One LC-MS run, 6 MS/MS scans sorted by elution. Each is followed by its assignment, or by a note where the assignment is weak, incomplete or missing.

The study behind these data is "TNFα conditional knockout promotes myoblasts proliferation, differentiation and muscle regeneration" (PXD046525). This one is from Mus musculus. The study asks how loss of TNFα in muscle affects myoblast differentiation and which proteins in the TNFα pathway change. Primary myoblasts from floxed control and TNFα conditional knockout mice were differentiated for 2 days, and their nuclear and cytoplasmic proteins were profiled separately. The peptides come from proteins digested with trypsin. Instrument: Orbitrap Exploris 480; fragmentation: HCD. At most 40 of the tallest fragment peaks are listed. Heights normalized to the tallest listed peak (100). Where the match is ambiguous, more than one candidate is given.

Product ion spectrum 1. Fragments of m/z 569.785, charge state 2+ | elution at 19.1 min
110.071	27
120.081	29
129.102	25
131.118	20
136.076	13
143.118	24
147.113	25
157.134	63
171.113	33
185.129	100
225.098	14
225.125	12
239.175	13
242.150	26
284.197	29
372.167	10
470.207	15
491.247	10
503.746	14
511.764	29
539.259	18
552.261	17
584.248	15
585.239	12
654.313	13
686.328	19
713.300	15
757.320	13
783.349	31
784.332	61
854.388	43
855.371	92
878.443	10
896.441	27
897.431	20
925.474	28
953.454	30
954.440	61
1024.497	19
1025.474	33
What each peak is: 129.102 (y1-H2O); 136.076 (immonium Y); 143.118 (int(AV-CO)); 147.113 (y1); 157.134 (a2); 171.113 (int(AV)); 185.129 (b2); 242.150 (int(AVA)); 284.197 (b3); 470.207 (y3); 585.239 (y4); 713.300 (y5); 784.332 (y6); 855.371 (y7); 954.440 (y8); 1025.474 (y9)
Leading candidate: IAVAAQN(deam)C(cam)YK - 90% or IAVAAQ(deam)NC(cam)YK - 10%
Modified residues: deamidation on N7 and carbamidomethylation on C8
Molecular formula: C49H79N13O16S
Bonds covered: 8 of 9
Protein's organism: Mus musculus

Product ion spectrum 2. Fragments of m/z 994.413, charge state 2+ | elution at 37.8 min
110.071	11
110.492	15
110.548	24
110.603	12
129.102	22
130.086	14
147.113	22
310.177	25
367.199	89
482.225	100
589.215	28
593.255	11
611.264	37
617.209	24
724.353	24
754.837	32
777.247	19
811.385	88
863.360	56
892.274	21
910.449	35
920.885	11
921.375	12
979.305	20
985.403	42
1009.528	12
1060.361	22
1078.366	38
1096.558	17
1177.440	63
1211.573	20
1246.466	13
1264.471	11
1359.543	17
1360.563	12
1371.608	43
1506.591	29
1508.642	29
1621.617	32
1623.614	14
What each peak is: 110.071 (immonium H); 129.102 (y1-H2O); 130.086 (y1-NH3); 147.113 (y1); 310.177 (y2); 367.199 (y3); 482.225 (y4); 589.215 (b10++); 593.255 (y5-H2O); 611.264 (y5); 617.209 (b5); 724.353 (y6); 754.837 (y13++); 777.247 (b6); 811.385 (y7); 863.360 (y15++); 892.274 (b7); 910.449 (y8); 920.885 (y16++); 921.375 (b16++); 979.305 (b8); 985.403 (precursor-H2O++); 1009.528 (y9); 1060.361 (b9-H2O); 1078.366 (b9); 1096.558 (y10); 1177.440 (b10); 1211.573 (y11); 1246.466 (b11-H2O); 1264.471 (b11); 1359.543 (b12-H2O); 1371.608 (y12); 1506.591 (b13); 1508.642 (y13); 1621.617 (b14)
Leading candidate: FDGC(cam)HC(cam)DSVVSLEN(deam)GYK - 99%
Modified residues: carbamidomethylation on C4, carbamidomethylation on C6 and deamidation on N14
Molecular formula: C83H122N22O31S2
Bonds covered: 15 of 16
Protein's organism: Mus musculus

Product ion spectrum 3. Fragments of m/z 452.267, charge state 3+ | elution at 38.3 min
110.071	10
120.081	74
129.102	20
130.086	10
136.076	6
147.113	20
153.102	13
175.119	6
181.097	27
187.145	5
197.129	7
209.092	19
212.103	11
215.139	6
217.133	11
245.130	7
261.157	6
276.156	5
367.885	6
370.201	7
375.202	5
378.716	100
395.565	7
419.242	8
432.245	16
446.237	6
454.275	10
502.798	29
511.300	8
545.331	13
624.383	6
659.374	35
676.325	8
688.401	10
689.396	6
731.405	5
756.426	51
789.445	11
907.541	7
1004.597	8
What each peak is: 110.071 (immonium H); 129.102 (y1-H2O); 130.086 (y1-NH3); 147.113 (y1); 153.102 (b2-H2O); 261.157 (y2); 367.885 (y10+++); 375.202 (int(T(-h2o)PPP)); 395.565 (y11+++); 419.242 (y12+++); 454.275 (y8++); 502.798 (y9++); 511.300 (y4); 624.383 (y5); 731.405 (b8); 907.541 (y8); 1004.597 (y9)
Leading candidate: VAT(-h2o)PPPSVLHLNK - 30%

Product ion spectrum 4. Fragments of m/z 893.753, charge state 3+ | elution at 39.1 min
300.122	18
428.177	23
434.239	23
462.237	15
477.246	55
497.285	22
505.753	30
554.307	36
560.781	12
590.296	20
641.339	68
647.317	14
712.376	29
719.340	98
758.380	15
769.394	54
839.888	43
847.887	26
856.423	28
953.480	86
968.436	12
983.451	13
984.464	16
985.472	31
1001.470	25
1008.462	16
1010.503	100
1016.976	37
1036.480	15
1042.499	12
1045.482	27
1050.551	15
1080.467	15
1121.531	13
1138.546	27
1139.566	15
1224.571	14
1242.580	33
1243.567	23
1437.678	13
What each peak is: 300.122 (int(P(ox)GE)); 428.177 (int(P(ox)GEQ)); 434.239 (a5); 462.237 (b5); 477.246 (y11++); 497.285 (y5); 505.753 (y12++); 554.307 (y6); 560.781 (y13-H2O++); 590.296 (b6); 641.339 (y7); 647.317 (b7); 712.376 (y8); 719.340 (y16++); 769.394 (y9); 839.888 (y19++); 856.423 (y10); 953.480 (y11); 968.436 (y22++); 983.451 (b11-H2O); 1001.470 (b11); 1008.462 (y23-NH3++); 1010.503 (y12); 1016.976 (y23++); 1036.480 (y24-H2O++); 1045.482 (y24++); 1121.531 (y13-NH3); 1224.571 (b14-H2O); 1242.580 (b14); 1437.678 (y16)
Leading candidate: GFSGLQGPP(ox)GSPGSP(ox)GEQGPSGASGPAGPR - 65%

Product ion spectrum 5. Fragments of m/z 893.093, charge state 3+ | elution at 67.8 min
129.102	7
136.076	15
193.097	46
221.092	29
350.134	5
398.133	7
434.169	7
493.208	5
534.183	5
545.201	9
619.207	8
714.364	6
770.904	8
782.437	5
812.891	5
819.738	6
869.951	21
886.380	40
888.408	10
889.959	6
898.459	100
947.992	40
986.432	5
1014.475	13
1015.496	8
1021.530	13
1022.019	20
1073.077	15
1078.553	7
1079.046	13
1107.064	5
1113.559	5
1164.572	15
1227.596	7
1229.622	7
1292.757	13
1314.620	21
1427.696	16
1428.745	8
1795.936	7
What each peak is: 129.102 (y1-H2O); 136.076 (immonium Y); 193.097 (a2); 221.092 (b2); 350.134 (b3); 434.169 (int(N(deam)GNF)); 619.207 (b6-NH3); 714.364 (y12++); 770.904 (y13++); 819.738 (y22+++); 869.951 (y15++); 886.380 (y7); 889.959 (y16-NH3++); 898.459 (y16++); 947.992 (y17++); 1014.475 (y8); 1021.530 (y18++); 1078.553 (y19++); 1079.046 (y19++ M+1); 1107.064 (y20++); 1113.559 (y9); 1164.572 (y21++); 1227.596 (y10); 1314.620 (y11); 1427.696 (y12); 1795.936 (y16)
Leading candidate: GYEN(deam)GNFVGPTIISNVKPSMTC(cam)YK - 95%
Modified residues: deamidation on N4 and carbamidomethylation on C22
Molecular formula: C118H181N29O38S2
Bonds covered: 15 of 23
Protein's organism: Mus musculus

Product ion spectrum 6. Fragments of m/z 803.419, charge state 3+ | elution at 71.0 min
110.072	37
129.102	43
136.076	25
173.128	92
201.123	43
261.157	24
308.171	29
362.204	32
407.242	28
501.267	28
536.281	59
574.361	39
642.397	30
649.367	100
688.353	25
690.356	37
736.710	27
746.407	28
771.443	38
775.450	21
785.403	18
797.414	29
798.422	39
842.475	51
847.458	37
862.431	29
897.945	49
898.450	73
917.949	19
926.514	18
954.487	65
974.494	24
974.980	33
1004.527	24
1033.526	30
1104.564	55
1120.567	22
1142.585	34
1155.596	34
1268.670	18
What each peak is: 110.072 (immonium H); 129.102 (y1-H2O); 173.128 (a2); 201.123 (b2); 261.157 (y2); 362.204 (y3); 501.267 (b5); 574.361 (y5); 688.353 (b13++); 736.710 (y20+++); 746.407 (y7); 797.414 (precursor-H2O+++); 847.458 (y8); 862.431 (y15++); 897.945 (y16++); 898.450 (y16++ M+1); 917.949 (b17++); 954.487 (y17++); 974.494 (b18++); 1033.526 (y9); 1104.564 (y20++); 1120.567 (y10)
Leading candidate: SLSNVIAHEISHSWTGN(deam)LVTNK - 90%
Modified residues: deamidation on N17
Molecular formula: C105H166N30O35
Bonds covered: 12 of 21
Protein's organism: Mus musculus